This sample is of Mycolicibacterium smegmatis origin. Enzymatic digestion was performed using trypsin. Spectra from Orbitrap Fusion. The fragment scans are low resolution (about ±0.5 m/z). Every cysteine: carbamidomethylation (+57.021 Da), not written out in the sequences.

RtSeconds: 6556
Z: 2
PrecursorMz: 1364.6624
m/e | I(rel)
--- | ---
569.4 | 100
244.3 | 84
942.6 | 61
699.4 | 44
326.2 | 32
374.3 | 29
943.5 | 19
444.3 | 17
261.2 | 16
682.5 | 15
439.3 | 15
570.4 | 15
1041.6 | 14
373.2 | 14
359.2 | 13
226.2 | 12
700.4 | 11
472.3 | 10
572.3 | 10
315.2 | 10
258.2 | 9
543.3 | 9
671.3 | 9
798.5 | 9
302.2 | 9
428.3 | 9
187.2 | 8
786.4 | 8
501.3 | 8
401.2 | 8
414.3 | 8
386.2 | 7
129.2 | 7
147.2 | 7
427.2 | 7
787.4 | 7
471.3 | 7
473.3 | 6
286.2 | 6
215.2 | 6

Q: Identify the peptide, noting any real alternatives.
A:
#1 VDADAAGADMDDILWQVPYLPIDPK (99%)

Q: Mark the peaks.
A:
129.2: y1-H2O
147.2: y1
187.2: a2
215.2: b2
226.2: y2-H2O
244.3: y2
258.2: a3
286.2: b3
359.2: y3
373.2: a4
401.2: b4
444.3: a5
472.3: b5 or y4
543.3: b6
569.4: y5
570.4: y5 13C
572.3: a7
671.3: b8
682.5: y6
786.4: b9
942.6: y8
943.5: y8 13C
1041.6: y9

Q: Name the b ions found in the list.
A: b2, b3, b4, b6, b8 and b9.